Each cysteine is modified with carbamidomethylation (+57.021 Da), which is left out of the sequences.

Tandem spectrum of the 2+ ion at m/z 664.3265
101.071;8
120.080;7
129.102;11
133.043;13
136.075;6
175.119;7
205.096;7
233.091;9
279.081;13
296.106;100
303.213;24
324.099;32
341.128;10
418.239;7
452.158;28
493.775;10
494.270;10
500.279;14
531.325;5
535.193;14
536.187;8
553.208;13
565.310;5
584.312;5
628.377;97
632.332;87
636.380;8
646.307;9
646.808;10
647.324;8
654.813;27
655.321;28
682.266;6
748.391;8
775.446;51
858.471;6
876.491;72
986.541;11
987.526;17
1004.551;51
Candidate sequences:
1. CYQTFPLDRK, probability 99%
Modifications: only the fixed ones; Molecular formula: C59H90N16O17S; Theoretical neutral mass: 1326.6391 Da; Error: -0.5 ppm; Intensity explained: 74%; Backbone bonds with an ion: 8 of 9
Peak labels:
101.071;8 imm(Q)
120.080;7 imm(F)
129.102;11 y1-H2O
133.043;13 a1
136.075;6 imm(Y)
175.119;7 ?
205.096;7 ?
233.091;9 ?
279.081;13 ?
296.106;100 a2
303.213;24 y2
324.099;32 b2
341.128;10 ?
418.239;7 y3
452.158;28 b3
493.775;10 y8-H2O 2+
494.270;10 y8-NH3 2+
500.279;14 ?
531.325;5 y4
535.193;14 b4-H2O
536.187;8 b4-NH3
553.208;13 b4
565.310;5 ?
584.312;5 y9 2+
628.377;97 y5
632.332;87 ?
636.380;8 ?
646.307;9 ?
646.808;10 ?
647.324;8 ?
654.813;27 ?
655.321;28 parent-H2O 2+
682.266;6 b5-H2O
748.391;8 ?
775.446;51 y6
858.471;6 y7-H2O
876.491;72 y7
986.541;11 y8-H2O
987.526;17 y8-NH3
1004.551;51 y8

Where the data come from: Sample conditions: run type: standard. Fragmentation was done with HCD. These are synthetic peptides, not a digest.